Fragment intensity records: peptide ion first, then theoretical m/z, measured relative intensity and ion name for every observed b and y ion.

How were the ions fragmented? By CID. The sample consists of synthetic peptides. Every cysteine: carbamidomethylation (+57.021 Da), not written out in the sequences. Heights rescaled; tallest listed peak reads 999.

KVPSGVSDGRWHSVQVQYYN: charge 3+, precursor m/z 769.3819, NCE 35
<pre>
mz[228.171] = 11 <b2>
mz[235.142] = 1 <b5 2+>
mz[296.124] = 26 <y2>
mz[325.223] = 4 <b3>
mz[328.192] = 5 <b7 2+>
mz[412.255] = 4 <b4>
mz[414.217] = 6 <b9 2+>
mz[459.187] = 21 <y3>
mz[469.277] = 4 <b5>
mz[492.267] = 4 <b10 2+>
mz[568.345] = 87 <b6>
mz[569.270] = 19 <y9 2+>
mz[585.307] = 8 <b11 2+>
mz[587.246] = 34 <y4>
mz[653.836] = 56 <b12 2+>
mz[655.377] = 41 <b7>
mz[662.309] = 54 <y10 2+>
mz[686.314] = 34 <y5>
mz[697.352] = 40 <b13 2+>
mz[740.360] = 23 <y11 2+>
mz[746.886] = 118 <b14 2+>
mz[770.404] = 1 <b8>
mz[810.916] = 92 <b15 2+>
mz[814.373] = 21 <y6>
mz[826.384] = 4 <y13 2+>
mz[860.450] = 149 <b16 2+>
mz[913.441] = 6 <y7>
mz[919.434] = 4 <y15 2+>
mz[924.479] = 247 <b17 2+>
mz[947.945] = 22 <y16 2+>
mz[983.527] = 20 <b10>
mz[991.461] = 24 <y17 2+>
mz[1000.473] = 14 <y8>
mz[1006.011] = 336 <b18 2+>
mz[1039.988] = 999 <y18 2+>
mz[1087.542] = 189 <b19 2+>
mz[1089.522] = 163 <y19 2+>
mz[1137.532] = 7 <y9>
mz[1169.606] = 1 <b11>
mz[1306.665] = 1 <b12>
mz[1323.612] = 3 <y10>
mz[1393.697] = 4 <b13>
mz[1492.766] = 5 <b14>
mz[1536.734] = 7 <y12>
mz[1620.824] = 1 <b15>
mz[1651.761] = 1 <y13>
</pre>

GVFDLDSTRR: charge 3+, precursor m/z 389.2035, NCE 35
<pre>
mz[157.097] = 63 <b2>
mz[166.114] = 3 <y2 2+>
mz[175.119] = 4 <y1>
mz[216.638] = 1 <y3 2+>
mz[260.154] = 8 <y4 2+>
mz[304.166] = 14 <b3>
mz[317.667] = 4 <y5 2+>
mz[331.220] = 1 <y2>
mz[374.209] = 14 <y6 2+>
mz[419.193] = 3 <b4>
mz[431.723] = 56 <y7 2+>
mz[432.268] = 56 <y3>
mz[496.246] = 2 <b9 2+>
mz[505.257] = 999 <y8 2+>
mz[519.300] = 2 <y4>
mz[532.277] = 8 <b5>
mz[554.791] = 1 <y9 2+>
mz[634.327] = 1 <y5>
mz[647.304] = 1 <b6>
mz[835.383] = 1 <b8>
</pre>

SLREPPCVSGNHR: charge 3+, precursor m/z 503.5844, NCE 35
<pre>
mz[156.593] = 1 <y2 2+>
mz[175.119] = 28 <y1>
mz[179.116] = 3 <b3 2+>
mz[201.123] = 37 <b2>
mz[242.125] = 44 <y4 2+>
mz[285.641] = 245 <y5 2+>
mz[292.164] = 55 <b5 2+>
mz[312.178] = 45 <y2>
mz[335.175] = 139 <y6 2+>
mz[340.690] = 203 <b6 2+>
mz[357.224] = 82 <b3>
mz[420.705] = 441 <b7 2+>
mz[426.221] = 83 <y3>
mz[463.717] = 62 <y8 2+>
mz[470.239] = 322 <b8 2+>
mz[483.242] = 378 <y4>
mz[486.267] = 239 <b4>
mz[512.243] = 81 <y9 2+>
mz[513.755] = 41 <b9 2+>
mz[542.266] = 13 <b10 2+>
mz[570.274] = 999 <y5>
mz[576.764] = 14 <y10 2+>
mz[583.320] = 90 <b5>
mz[599.288] = 30 <b11 2+>
mz[654.815] = 148 <y11 2+>
mz[667.817] = 54 <b12 2+>
mz[669.343] = 341 <y6>
mz[680.373] = 8 <b6>
mz[711.357] = 18 <y12 2+>
mz[829.373] = 61 <y7>
mz[840.403] = 200 <b7>
mz[926.426] = 8 <y8>
mz[939.472] = 93 <b8>
mz[1026.504] = 8 <b9>
mz[1083.525] = 1 <b10>
mz[1197.568] = 1 <b11>
</pre>

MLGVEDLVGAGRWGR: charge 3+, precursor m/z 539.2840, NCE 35
<pre>
mz[175.119] = 9 <y1>
mz[209.614] = 2 <y3 2+>
mz[232.140] = 4 <y2>
mz[245.132] = 687 <b2>
mz[287.664] = 1 <y4 2+>
mz[302.153] = 168 <b3>
mz[316.175] = 13 <y5 2+>
mz[351.693] = 24 <y6 2+>
mz[380.204] = 96 <y7 2+>
mz[401.222] = 173 <b4>
mz[418.220] = 18 <y3>
mz[429.738] = 75 <y8 2+>
mz[486.280] = 217 <y9 2+>
mz[530.264] = 89 <b5>
mz[543.794] = 24 <y10 2+>
mz[574.321] = 6 <y4>
mz[599.816] = 39 <b12 2+>
mz[608.315] = 999 <y11 2+>
mz[631.342] = 9 <y5>
mz[645.291] = 18 <b6>
mz[657.849] = 221 <y12 2+>
mz[692.856] = 6 <b13 2+>
mz[702.379] = 9 <y6>
mz[721.366] = 2 <b14 2+>
mz[742.902] = 972 <y14 2+>
mz[758.375] = 12 <b7>
mz[759.401] = 19 <y7>
mz[857.444] = 14 <b8>
mz[858.469] = 9 <y8>
mz[914.465] = 4 <b9>
mz[985.502] = 3 <b10>
mz[1042.524] = 1 <b11>
mz[1086.580] = 1 <y10>
mz[1198.625] = 1 <b12>
mz[1215.623] = 2 <y11>
</pre>

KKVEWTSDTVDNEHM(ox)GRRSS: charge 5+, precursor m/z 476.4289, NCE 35
<pre>
mz[129.102] = 1 <b2 2+>
mz[169.100] = 3 <y4 3+>
mz[175.095] = 11 <y3 2+>
mz[188.107] = 4 <y5 3+>
mz[193.082] = 1 <y2>
mz[237.119] = 1 <y6 3+>
mz[243.158] = 4 <b4 2+>
mz[253.146] = 3 <y4 2+>
mz[257.197] = 5 <b2>
mz[258.150] = 4 <b6 3+>
mz[282.805] = 60 <y7 3+>
mz[287.161] = 6 <b7 3+>
mz[325.819] = 18 <y8 3+>
mz[336.197] = 37 <b5 2+>
mz[349.183] = 6 <y3>
mz[355.174] = 60 <y6 2+>
mz[356.266] = 27 <b3>
mz[359.185] = 40 <b9 3+>
mz[363.833] = 321 <y9 3+>
mz[386.721] = 109 <b6 2+>
mz[392.208] = 24 <b10 3+>
mz[402.176] = 294 <y10 3+>
mz[423.704] = 190 <y7 2+>
mz[430.237] = 56 <b7 2+>
mz[435.198] = 110 <y11 3+>
mz[468.565] = 77 <b12 3+>
mz[468.881] = 77 <y12 3+>
mz[485.308] = 26 <b4>
mz[487.751] = 37 <b8 2+>
mz[488.225] = 91 <y8 2+>
mz[505.284] = 13 <y4>
mz[507.223] = 266 <y13 3+>
mz[511.579] = 33 <b13 3+>
mz[538.275] = 340 <b9 2+>
mz[545.246] = 284 <y9 2+>
mz[557.265] = 32 <b14 3+>
mz[562.306] = 18 <y5>
mz[569.917] = 180 <y15 3+>
mz[587.809] = 37 <b10 2+>
mz[602.760] = 999 <y10 2+>
mz[606.277] = 4 <b15 3+>
mz[625.284] = 13 <b16 3+>
mz[631.943] = 17 <y16 3+>
mz[645.322] = 93 <b11 2+>
mz[652.294] = 150 <y11 2+>
mz[671.388] = 29 <b5>
mz[674.957] = 3 <y17 3+>
mz[677.318] = 6 <b17 3+>
mz[702.818] = 172 <y12 2+>
mz[707.980] = 6 <y18 3+>
mz[729.352] = 3 <b18 3+>
mz[750.678] = 5 <y19 3+>
mz[758.362] = 10 <b19 3+>
mz[760.331] = 74 <y13 2+>
mz[766.865] = 7 <b13 2+>
mz[772.435] = 20 <b6>
mz[803.847] = 21 <y14 2+>
mz[835.394] = 3 <b14 2+>
mz[846.400] = 2 <y7>
mz[854.371] = 4 <y15 2+>
mz[859.467] = 3 <b7>
mz[937.423] = 1 <b16 2+>
mz[947.411] = 2 <y16 2+>
mz[974.494] = 4 <b8>
mz[975.443] = 3 <y8>
mz[1011.932] = 1 <y17 2+>
mz[1015.473] = 1 <b17 2+>
mz[1075.542] = 1 <b9>
mz[1089.485] = 1 <y9>
mz[1125.514] = 1 <y19 2+>
</pre>

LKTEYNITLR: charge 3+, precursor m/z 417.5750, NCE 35
<pre>
mz[121.597] = 1 <b2 2+>
mz[144.605] = 1 <y2 2+>
mz[172.121] = 1 <b3 2+>
mz[175.119] = 33 <y1>
mz[195.129] = 39 <y3 2+>
mz[236.642] = 3 <b4 2+>
mz[242.186] = 60 <b2>
mz[251.671] = 67 <y4 2+>
mz[288.203] = 256 <y2>
mz[308.692] = 61 <y5 2+>
mz[318.174] = 44 <b5 2+>
mz[343.234] = 23 <b3>
mz[375.195] = 241 <b6 2+>
mz[389.251] = 999 <y3>
mz[390.224] = 256 <y6 2+>
mz[431.737] = 219 <b7 2+>
mz[454.745] = 10 <y7 2+>
mz[472.277] = 30 <b4>
mz[482.261] = 63 <b8 2+>
mz[502.335] = 281 <y4>
mz[505.269] = 97 <y8 2+>
mz[538.803] = 9 <b9 2+>
mz[569.317] = 90 <y9 2+>
mz[616.378] = 44 <y5>
mz[635.340] = 59 <b5>
mz[749.383] = 209 <b6>
mz[779.441] = 16 <y6>
mz[862.467] = 22 <b7>
mz[963.515] = 1 <b8>
</pre>

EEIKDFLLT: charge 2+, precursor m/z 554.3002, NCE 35
<pre>
mz[233.150] = 326 <y2>
mz[259.092] = 69 <b2>
mz[308.153] = 1 <b5 2+>
mz[346.234] = 44 <y3>
mz[368.716] = 1 <y6 2+>
mz[372.177] = 48 <b3>
mz[381.687] = 8 <b6 2+>
mz[425.258] = 26 <y7 2+>
mz[438.229] = 84 <b7 2+>
mz[493.302] = 29 <y4>
mz[494.771] = 999 <b8 2+>
mz[500.271] = 28 <b4>
mz[608.329] = 53 <y5>
mz[615.298] = 8 <b5>
mz[736.424] = 198 <y6>
mz[762.367] = 43 <b6>
mz[849.508] = 185 <y7>
mz[875.451] = 443 <b7>
mz[978.551] = 1 <y8>
mz[988.535] = 411 <b8>
</pre>

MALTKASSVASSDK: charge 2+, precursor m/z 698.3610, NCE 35
<pre>
mz[203.085] = 37 <b2>
mz[262.140] = 27 <y2>
mz[316.169] = 112 <b3>
mz[347.174] = 6 <y7 2+>
mz[349.172] = 50 <y3>
mz[352.194] = 7 <b7 2+>
mz[417.217] = 153 <b4>
mz[426.209] = 3 <y9 2+>
mz[436.204] = 128 <y4>
mz[445.244] = 6 <b9 2+>
mz[490.256] = 61 <y10 2+>
mz[507.241] = 164 <y5>
mz[524.279] = 9 <b11 2+>
mz[540.780] = 164 <y11 2+>
mz[545.312] = 63 <b5>
mz[597.322] = 350 <y12 2+>
mz[606.309] = 84 <y6>
mz[616.349] = 203 <b6>
mz[625.308] = 18 <b13 2+>
mz[632.841] = 134 <y13 2+>
mz[693.341] = 37 <y7>
mz[703.381] = 8 <b7>
mz[780.373] = 450 <y8>
mz[790.413] = 22 <b8>
mz[851.411] = 999 <y9>
mz[889.481] = 88 <b9>
mz[960.518] = 66 <b10>
mz[979.505] = 405 <y10>
mz[1047.550] = 47 <b11>
mz[1080.553] = 279 <y11>
mz[1134.582] = 23 <b12>
mz[1193.637] = 58 <y12>
mz[1249.609] = 89 <b13>
mz[1264.674] = 9 <y13>
</pre>

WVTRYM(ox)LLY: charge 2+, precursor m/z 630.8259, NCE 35
<pre>
mz[182.081] = 22 <y1>
mz[272.156] = 1 <b4 2+>
mz[286.155] = 44 <b2>
mz[295.165] = 93 <y2>
mz[387.203] = 6 <b3>
mz[408.249] = 26 <y3>
mz[427.205] = 22 <b6 2+>
mz[437.728] = 1 <y6 2+>
mz[483.747] = 285 <b7 2+>
mz[488.252] = 1 <y7 2+>
mz[540.289] = 999 <b8 2+>
mz[543.304] = 43 <b4>
mz[555.285] = 21 <y4>
mz[706.367] = 28 <b5>
mz[718.348] = 16 <y5>
mz[853.403] = 110 <b6>
mz[874.449] = 12 <y6>
mz[966.487] = 245 <b7>
mz[975.497] = 157 <y7>
mz[1074.565] = 9 <y8>
mz[1079.571] = 139 <b8>
</pre>

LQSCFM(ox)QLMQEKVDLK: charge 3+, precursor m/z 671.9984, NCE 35
<pre>
mz[242.150] = 50 <b2>
mz[260.197] = 65 <y2>
mz[301.697] = 2 <y5 2+>
mz[329.182] = 9 <b3>
mz[366.219] = 2 <y6 2+>
mz[375.224] = 5 <y3>
mz[430.248] = 5 <y7 2+>
mz[474.292] = 7 <y4>
mz[489.213] = 8 <b4>
mz[495.768] = 8 <y8 2+>
mz[552.310] = 7 <y9 2+>
mz[602.387] = 11 <y5>
mz[616.339] = 14 <y10 2+>
mz[636.281] = 14 <b5>
mz[689.857] = 17 <y11 2+>
mz[731.430] = 14 <y6>
mz[763.391] = 36 <y12 2+>
mz[783.316] = 6 <b6>
mz[820.386] = 7 <b13 2+>
mz[843.407] = 99 <y13 2+>
mz[859.488] = 13 <y7>
mz[877.899] = 263 <b14 2+>
mz[886.923] = 999 <y14 2+>
mz[911.375] = 9 <b7>
mz[934.441] = 6 <b15 2+>
mz[950.952] = 25 <y15 2+>
mz[990.529] = 6 <y8>
mz[1024.459] = 4 <b8>
mz[1103.613] = 1 <y9>
mz[1155.500] = 3 <b9>
mz[1231.672] = 1 <y10>
mz[1283.558] = 1 <b10>
mz[1378.707] = 2 <y11>
mz[1412.601] = 2 <b11>
mz[1525.775] = 1 <y12>
</pre>

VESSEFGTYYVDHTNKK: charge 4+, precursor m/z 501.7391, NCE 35
<pre>
mz[147.113] = 12 <y1>
mz[164.104] = 1 <y4 3+>
mz[195.129] = 3 <y3 2+>
mz[229.118] = 672 <b2>
mz[275.208] = 16 <y2>
mz[281.156] = 5 <y7 3+>
mz[314.182] = 164 <y5 2+>
mz[316.150] = 84 <b3>
mz[335.510] = 15 <y8 3+>
mz[371.696] = 41 <y6 2+>
mz[389.251] = 16 <y3>
mz[389.865] = 143 <y9 3+>
mz[403.182] = 49 <b4>
mz[421.230] = 73 <y7 2+>
mz[423.547] = 256 <y10 3+>
mz[442.554] = 11 <y11 3+>
mz[490.298] = 148 <y4>
mz[491.577] = 523 <y12 3+>
mz[532.225] = 530 <b5>
mz[534.591] = 48 <y13 3+>
mz[563.602] = 23 <y14 3+>
mz[584.293] = 681 <y9 2+>
mz[592.613] = 542 <y15 3+>
mz[619.948] = 30 <b16 3+>
mz[627.357] = 41 <y5>
mz[634.817] = 423 <y10 2+>
mz[663.328] = 999 <y11 2+>
mz[679.293] = 91 <b6>
mz[736.862] = 179 <y12 2+>
mz[742.384] = 35 <y6>
mz[757.825] = 6 <b13 2+>
mz[801.383] = 63 <y13 2+>
mz[808.349] = 3 <b14 2+>
mz[837.362] = 52 <b8>
mz[841.453] = 6 <y7>
mz[844.899] = 4 <y14 2+>
mz[865.371] = 11 <b15 2+>
mz[888.415] = 3 <y15 2+>
mz[929.418] = 1 <b16 2+>
mz[1000.426] = 8 <b9>
mz[1163.489] = 2 <b10>
</pre>

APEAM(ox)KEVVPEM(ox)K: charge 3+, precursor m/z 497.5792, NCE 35
<pre>
mz[147.113] = 2 <y1>
mz[169.097] = 39 <b2>
mz[212.099] = 5 <y3 2+>
mz[260.625] = 202 <y4 2+>
mz[294.148] = 85 <y2>
mz[298.140] = 33 <b3>
mz[310.160] = 65 <y5 2+>
mz[322.657] = 8 <b6 2+>
mz[359.694] = 6 <y6 2+>
mz[369.177] = 18 <b4>
mz[387.179] = 97 <b7 2+>
mz[423.191] = 156 <y3>
mz[424.215] = 16 <y7 2+>
mz[436.713] = 236 <b8 2+>
mz[486.247] = 684 <b9 2+>
mz[488.263] = 37 <y8 2+>
mz[516.212] = 83 <b5>
mz[520.244] = 999 <y4>
mz[534.773] = 6 <b10 2+>
mz[561.780] = 30 <y9 2+>
mz[597.299] = 145 <y10 2+>
mz[599.295] = 77 <b11 2+>
mz[619.312] = 209 <y5>
mz[644.307] = 41 <b6>
mz[661.820] = 485 <y11 2+>
mz[672.812] = 22 <b12 2+>
mz[710.347] = 128 <y12 2+>
mz[718.380] = 65 <y6>
mz[773.350] = 38 <b7>
mz[847.423] = 13 <y7>
mz[872.418] = 107 <b8>
mz[971.487] = 76 <b9>
mz[1122.553] = 1 <y9>
mz[1197.582] = 1 <b11>
</pre>

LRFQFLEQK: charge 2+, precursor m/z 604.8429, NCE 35
<pre>
mz[259.153] = 22 <y4 2+>
mz[270.192] = 37 <b2>
mz[273.163] = 1 <b4 2+>
mz[275.171] = 128 <y2>
mz[332.687] = 10 <y5 2+>
mz[403.240] = 28 <b6 2+>
mz[404.214] = 47 <y3>
mz[417.261] = 18 <b3>
mz[467.761] = 33 <b7 2+>
mz[470.250] = 6 <y7 2+>
mz[517.298] = 84 <y4>
mz[531.790] = 15 <b8 2+>
mz[545.319] = 116 <b4>
mz[548.301] = 22 <y8 2+>
mz[664.366] = 103 <y5>
mz[692.388] = 167 <b5>
mz[792.425] = 18 <y6>
mz[805.472] = 391 <b6>
mz[934.515] = 999 <b7>
mz[939.493] = 130 <y7>
mz[1062.573] = 333 <b8>
mz[1095.595] = 1 <y8>
</pre>